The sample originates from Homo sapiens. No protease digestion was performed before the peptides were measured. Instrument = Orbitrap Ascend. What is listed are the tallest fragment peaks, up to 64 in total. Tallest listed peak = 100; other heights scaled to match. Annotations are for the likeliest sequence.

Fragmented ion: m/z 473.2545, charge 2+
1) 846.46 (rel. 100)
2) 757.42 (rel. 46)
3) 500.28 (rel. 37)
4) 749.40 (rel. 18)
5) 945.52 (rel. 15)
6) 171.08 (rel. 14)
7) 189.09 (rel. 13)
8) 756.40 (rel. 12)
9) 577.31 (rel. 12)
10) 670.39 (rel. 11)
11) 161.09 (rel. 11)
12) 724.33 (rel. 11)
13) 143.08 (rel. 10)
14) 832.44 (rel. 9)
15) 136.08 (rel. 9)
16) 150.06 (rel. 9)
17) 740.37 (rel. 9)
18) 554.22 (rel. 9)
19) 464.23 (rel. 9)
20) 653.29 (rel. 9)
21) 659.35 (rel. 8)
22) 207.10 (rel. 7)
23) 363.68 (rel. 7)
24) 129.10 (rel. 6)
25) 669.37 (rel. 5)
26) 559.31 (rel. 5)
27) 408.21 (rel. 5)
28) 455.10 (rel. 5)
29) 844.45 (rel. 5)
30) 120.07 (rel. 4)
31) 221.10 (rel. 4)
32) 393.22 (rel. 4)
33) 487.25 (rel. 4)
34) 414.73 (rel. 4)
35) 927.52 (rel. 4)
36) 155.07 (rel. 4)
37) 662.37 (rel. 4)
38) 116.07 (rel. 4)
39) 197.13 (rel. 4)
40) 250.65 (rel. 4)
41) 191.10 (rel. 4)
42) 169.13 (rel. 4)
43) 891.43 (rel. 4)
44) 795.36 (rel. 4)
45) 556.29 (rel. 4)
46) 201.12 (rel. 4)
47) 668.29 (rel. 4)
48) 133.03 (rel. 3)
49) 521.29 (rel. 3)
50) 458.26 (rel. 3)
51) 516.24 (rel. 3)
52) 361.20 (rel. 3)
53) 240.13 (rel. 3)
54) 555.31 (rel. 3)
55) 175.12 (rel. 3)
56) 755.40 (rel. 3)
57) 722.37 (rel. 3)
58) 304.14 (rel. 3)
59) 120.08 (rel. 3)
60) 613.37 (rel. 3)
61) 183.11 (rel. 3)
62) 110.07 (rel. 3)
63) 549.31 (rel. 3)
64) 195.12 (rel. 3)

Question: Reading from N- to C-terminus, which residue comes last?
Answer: Arginine, written R.

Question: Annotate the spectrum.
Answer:
175.12: y1
500.28: y4
250.65: y4^2
613.37: y5
670.39: y6
757.42: y7
844.45: y8
189.09: b2
171.08: b2-H2O
161.09: a2

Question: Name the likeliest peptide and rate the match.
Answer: TSSGLPVER
Posterior probability: 99%
Looks chimeric with: THEDAVAAM, charge 2, m/z 472.71; its peaks: y1 150.06, y2 221.10, b5 554.22, b6 653.29, b7 724.33, b8 795.36